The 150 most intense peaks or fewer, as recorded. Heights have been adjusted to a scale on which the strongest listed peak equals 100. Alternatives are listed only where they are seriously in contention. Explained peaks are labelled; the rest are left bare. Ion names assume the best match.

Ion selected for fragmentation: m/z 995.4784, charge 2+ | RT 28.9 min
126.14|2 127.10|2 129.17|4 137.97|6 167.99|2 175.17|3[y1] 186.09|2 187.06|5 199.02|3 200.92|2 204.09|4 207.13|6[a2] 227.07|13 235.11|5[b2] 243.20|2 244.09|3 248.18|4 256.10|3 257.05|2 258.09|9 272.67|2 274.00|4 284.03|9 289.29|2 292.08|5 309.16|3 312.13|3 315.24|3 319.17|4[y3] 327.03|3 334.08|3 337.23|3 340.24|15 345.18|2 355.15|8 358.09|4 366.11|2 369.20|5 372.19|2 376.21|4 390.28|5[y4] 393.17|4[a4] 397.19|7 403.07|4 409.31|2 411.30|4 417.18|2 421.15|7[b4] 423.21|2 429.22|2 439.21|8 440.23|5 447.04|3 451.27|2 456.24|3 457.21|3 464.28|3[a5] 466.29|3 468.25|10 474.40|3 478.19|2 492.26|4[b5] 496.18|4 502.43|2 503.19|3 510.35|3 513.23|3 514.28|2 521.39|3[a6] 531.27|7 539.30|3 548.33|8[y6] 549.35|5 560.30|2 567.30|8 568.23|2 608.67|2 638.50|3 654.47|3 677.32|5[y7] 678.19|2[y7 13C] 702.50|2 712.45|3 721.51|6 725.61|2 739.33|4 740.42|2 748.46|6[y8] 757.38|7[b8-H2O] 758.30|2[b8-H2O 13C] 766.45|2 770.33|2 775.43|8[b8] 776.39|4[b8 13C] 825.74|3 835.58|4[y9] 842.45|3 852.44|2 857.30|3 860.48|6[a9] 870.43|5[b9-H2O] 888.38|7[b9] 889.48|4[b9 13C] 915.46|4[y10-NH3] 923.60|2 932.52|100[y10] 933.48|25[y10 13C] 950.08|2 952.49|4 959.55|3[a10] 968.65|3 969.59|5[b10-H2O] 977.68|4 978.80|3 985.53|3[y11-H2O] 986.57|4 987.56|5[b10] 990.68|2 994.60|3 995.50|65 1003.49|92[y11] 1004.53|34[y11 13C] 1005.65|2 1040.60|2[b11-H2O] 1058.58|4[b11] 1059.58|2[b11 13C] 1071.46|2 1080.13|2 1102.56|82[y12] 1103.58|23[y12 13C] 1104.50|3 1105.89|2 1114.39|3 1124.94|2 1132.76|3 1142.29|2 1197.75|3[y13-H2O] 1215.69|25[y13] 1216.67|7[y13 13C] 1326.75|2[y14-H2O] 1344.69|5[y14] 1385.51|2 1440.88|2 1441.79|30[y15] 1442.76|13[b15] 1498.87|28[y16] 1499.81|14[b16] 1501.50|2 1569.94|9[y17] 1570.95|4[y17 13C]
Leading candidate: SFGEAGPEIVAPSAEGTAGSR (firm, 99%)
Modifications: none
Mass error: -0.9 ppm
Backbone bonds with an ion: 17 of 20
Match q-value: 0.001
Organism: Mus musculus
Precursor neutral mass: 1988.942 Da
Order taken from the database: S1-F2, G3-E4, G19-S20

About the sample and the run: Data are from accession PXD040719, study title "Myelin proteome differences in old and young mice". Sample from Mus musculus. Sample conditions: strain: C57BL/6J; material: sciatic nerve myelin fraction (pooled nerves); extract: myelin isolated by sucrose gradient ultracentrifugation. The proteins underwent trypsin digestion. Instrument: Orbitrap Fusion Lumos; fragmentation: HCD. Low-resolution MS/MS; allow 0.5 m/z on fragment masses.